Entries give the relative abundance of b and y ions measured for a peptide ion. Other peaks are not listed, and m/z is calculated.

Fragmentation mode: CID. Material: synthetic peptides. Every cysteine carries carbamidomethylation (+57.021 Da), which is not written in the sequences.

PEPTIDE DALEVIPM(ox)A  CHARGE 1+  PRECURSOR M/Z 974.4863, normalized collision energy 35
300.155=2 b3
334.143=87 y3
429.198=7 b4
447.227=11 y4
528.266=40 b5
546.296=1 y5
641.350=100 b6
738.403=3 b7
788.422=3 y7
859.459=2 y8
885.439=9 b8

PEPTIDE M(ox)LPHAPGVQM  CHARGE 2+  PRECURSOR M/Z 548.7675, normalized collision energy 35
261.127=13 b2
278.117=12 y2
332.168=1 b6 2+
358.180=2 b3
360.679=2 b7 2+
370.181=1 y7 2+
377.185=2 y3
410.213=12 b8 2+
434.207=8 y4
474.242=100 b9 2+
495.238=10 b4
531.260=33 y5
566.276=14 b5
602.297=8 y6
663.328=9 b6
720.350=5 b7
739.356=44 y7
819.418=54 b8
836.408=23 y8
947.477=15 b9
949.492=1 y9

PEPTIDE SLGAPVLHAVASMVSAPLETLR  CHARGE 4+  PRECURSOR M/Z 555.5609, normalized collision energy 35
175.119=5 y1
195.129=1 y3 2+
201.123=24 b2
258.145=3 b3
288.203=4 y2
316.192=2 y5 2+
329.182=13 b4
364.719=76 y6 2+
388.227=1 b8 2+
389.251=5 y3
400.237=8 y7 2+
426.235=4 b5
473.279=2 b10 2+
508.798=27 b11 2+
518.293=30 y4
525.303=14 b6
565.647=3 y16 3+
598.670=2 y17 3+
602.324=29 y11 2+
617.834=11 b13 2+
631.021=29 y18 3+
631.377=29 y5
637.842=42 y12 2+
638.387=14 b7
654.700=2 y19 3+
667.368=59 b14 2+
710.884=74 b15 2+
711.401=45 y21 3+
722.895=3 y14 2+
728.430=100 y6
775.446=1 b8
791.424=1 y15 2+
799.467=6 y7
846.483=1 b9
851.471=2 b18 2+
886.499=12 y8
897.501=1 y17 2+
945.552=2 b10
981.546=1 y19 2+
985.568=2 y9
1016.589=4 b11

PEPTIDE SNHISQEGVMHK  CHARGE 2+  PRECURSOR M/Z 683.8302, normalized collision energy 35
202.082=1 b2
284.172=9 y2
339.141=17 b3
415.212=16 y3
452.225=23 b4
514.281=4 y4
539.257=9 b5
571.302=14 y5
583.293=100 y10 2+
610.777=31 b11 2+
640.314=18 y11 2+
667.316=9 b6
700.345=17 y6
796.358=19 b7
828.403=6 y7
853.380=11 b8
915.435=73 y8
952.448=20 b9
1028.519=27 y9
1083.489=10 b10
1165.578=6 y10
1220.548=12 b11

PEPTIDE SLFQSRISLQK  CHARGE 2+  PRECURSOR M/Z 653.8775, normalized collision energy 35
201.123=6 b2
275.171=9 y2
348.192=4 b3
360.195=1 b6 2+
388.255=9 y3
416.256=2 y7 2+
416.737=3 b7 2+
460.253=2 b8 2+
475.287=20 y4
476.250=5 b4
480.285=13 y8 2+
516.795=3 b9 2+
553.819=100 y9 2+
563.282=3 b5
580.825=3 b10 2+
588.372=14 y5
610.362=8 y10 2+
719.383=29 b6
744.473=10 y6
831.505=34 y7
832.468=42 b7
919.500=27 b8
959.563=27 y8
1032.584=61 b9
1106.632=19 y9
1160.642=60 b10

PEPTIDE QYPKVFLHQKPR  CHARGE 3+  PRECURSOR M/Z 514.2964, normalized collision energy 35
175.119=1 y1
200.637=1 y3 2+
259.142=1 b4 2+
272.172=3 y2
292.129=4 b2
308.676=1 b5 2+
333.196=7 y5 2+
382.211=1 b6 2+
389.738=3 y6 2+
400.267=6 y3
463.272=8 y7 2+
512.806=2 y8 2+
528.325=10 y4
571.311=2 b9 2+
576.854=3 y9 2+
616.345=1 b5
625.380=100 y10 2+
635.359=1 b10 2+
665.384=15 y5
706.912=2 y11 2+
763.414=1 b6
778.468=1 y6
876.498=1 b7
925.537=1 y7
1013.557=1 b8
1024.605=1 y8